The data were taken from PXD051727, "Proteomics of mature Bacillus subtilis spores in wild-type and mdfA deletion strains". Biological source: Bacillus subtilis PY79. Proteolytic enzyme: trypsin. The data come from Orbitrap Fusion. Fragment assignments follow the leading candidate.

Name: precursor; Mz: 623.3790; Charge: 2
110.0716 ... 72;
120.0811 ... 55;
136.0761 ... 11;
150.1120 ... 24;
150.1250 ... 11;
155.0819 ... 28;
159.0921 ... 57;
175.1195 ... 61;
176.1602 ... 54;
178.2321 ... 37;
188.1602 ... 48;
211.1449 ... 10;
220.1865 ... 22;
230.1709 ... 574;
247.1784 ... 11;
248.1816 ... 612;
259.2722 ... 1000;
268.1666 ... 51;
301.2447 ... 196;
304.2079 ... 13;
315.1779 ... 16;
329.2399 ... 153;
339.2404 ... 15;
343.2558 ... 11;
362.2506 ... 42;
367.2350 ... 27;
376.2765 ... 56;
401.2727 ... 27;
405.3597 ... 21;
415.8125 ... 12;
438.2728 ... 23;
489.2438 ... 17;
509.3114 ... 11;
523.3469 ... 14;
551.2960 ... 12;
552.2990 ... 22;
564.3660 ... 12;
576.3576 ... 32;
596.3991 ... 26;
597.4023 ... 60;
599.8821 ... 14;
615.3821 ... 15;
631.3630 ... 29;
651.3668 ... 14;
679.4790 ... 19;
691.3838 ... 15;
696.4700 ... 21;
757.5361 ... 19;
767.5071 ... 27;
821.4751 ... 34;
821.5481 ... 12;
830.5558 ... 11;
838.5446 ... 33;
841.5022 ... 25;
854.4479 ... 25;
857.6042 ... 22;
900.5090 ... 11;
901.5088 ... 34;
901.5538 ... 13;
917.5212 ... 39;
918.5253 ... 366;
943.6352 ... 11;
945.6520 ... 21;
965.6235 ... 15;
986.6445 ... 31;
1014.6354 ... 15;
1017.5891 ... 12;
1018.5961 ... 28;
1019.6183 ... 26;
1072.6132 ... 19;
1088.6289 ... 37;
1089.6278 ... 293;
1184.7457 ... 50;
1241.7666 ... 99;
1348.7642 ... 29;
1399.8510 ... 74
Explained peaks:
* 175.1195 = y1 +R
* 551.2960 = y5
* 917.5212 = y9
* 329.2399 = b1 +[TMT6plex]-V
* 596.3991 = b4 +PGL
* 301.2447 = a1
* 120.0811 = imm. F
* 230.1709 = tag ion
Leading candidate: [TMT6plex]-VPGLVAAFSR
Certainty: 90%
Mods: a TMT 6/10/11-plex tag on the N-terminus
Theoretical neutral mass: 1244.7444 Da
Intensity explained: 22%
Bonds covered: 4 of 9
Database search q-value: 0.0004
From protein: Citrate synthase 2 (citZ, P39120)
Residues: 127-136
Protein's organism: Bacillus subtilis